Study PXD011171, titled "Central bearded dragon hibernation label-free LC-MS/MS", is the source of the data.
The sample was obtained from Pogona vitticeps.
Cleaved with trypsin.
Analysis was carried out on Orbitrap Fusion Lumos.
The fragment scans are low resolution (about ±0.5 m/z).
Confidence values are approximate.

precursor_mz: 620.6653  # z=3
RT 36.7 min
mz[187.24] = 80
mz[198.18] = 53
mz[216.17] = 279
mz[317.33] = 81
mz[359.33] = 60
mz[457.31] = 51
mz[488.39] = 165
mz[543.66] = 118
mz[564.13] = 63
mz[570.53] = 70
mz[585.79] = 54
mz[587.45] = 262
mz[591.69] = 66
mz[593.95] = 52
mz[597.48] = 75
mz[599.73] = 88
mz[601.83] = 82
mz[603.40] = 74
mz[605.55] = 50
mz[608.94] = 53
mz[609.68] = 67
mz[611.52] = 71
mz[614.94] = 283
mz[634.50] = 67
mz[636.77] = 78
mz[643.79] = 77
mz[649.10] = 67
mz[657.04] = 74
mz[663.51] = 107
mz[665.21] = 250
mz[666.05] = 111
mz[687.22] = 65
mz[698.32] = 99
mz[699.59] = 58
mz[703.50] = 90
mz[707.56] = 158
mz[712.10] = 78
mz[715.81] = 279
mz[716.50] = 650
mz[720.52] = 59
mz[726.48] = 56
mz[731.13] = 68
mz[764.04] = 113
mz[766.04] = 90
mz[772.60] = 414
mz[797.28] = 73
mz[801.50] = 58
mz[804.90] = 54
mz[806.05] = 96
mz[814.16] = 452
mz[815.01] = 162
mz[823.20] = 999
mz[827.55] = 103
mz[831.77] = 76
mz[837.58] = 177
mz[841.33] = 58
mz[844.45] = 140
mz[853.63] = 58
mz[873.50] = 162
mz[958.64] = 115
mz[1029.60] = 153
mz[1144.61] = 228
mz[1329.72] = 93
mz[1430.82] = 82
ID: SKTITGKDANQEVEIAR (high)
PTMs: none | Elemental formula: C77H134N24O29 | Calculated mass: 1858.9749 Da | Explained intensity: 60% | Backbone bonds with an ion: 10 of 16 | Species: Pogona vitticeps | Residues whose order the peaks leave open: S1-K2, G6-D8, Q11-E12, I15-R17
Fragment matches:
198.18	b2-18
216.17	b2
317.33	b3
359.33	y3
488.39	y4
587.45	y5
614.94	parent-18^3
665.21	y12^2
687.22	b13^2
715.81	y13^2
716.50	y6 or b7
772.60	y14^2
814.16	y15-18^2
823.20	y15^2
827.55	y7-17
844.45	y7
958.64	y8
1029.60	y9
1144.61	y10 or b11
1329.72	y12
1430.82	y13